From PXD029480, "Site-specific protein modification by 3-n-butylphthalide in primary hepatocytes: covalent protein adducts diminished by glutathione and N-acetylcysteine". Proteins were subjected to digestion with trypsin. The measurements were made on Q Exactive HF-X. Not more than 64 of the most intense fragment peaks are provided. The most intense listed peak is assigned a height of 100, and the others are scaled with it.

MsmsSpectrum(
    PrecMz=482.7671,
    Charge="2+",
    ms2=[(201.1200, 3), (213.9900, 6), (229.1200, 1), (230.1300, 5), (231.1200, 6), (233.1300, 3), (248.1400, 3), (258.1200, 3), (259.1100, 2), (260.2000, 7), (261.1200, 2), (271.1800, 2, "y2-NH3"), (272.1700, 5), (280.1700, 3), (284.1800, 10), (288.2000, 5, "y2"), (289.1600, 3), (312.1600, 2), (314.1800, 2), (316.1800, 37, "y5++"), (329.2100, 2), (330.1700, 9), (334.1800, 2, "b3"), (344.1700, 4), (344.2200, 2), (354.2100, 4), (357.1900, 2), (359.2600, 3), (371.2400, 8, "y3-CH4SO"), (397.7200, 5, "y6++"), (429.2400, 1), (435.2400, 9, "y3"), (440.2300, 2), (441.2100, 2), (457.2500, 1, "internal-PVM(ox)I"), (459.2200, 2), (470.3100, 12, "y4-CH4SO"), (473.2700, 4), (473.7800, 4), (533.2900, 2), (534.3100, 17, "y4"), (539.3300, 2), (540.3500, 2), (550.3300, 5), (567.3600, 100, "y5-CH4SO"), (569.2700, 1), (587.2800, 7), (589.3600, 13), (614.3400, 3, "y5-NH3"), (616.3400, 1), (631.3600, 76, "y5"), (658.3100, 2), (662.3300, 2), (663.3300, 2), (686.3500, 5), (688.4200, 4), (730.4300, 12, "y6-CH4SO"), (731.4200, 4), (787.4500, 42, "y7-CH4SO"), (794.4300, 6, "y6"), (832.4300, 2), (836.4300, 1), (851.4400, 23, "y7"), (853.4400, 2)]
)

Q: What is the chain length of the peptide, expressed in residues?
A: It contains 8 residues.

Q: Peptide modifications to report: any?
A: Yes, the following: oxidation on M6.

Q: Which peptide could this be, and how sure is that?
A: IGYPVM(ox)IR [firm]

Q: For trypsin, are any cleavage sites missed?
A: No.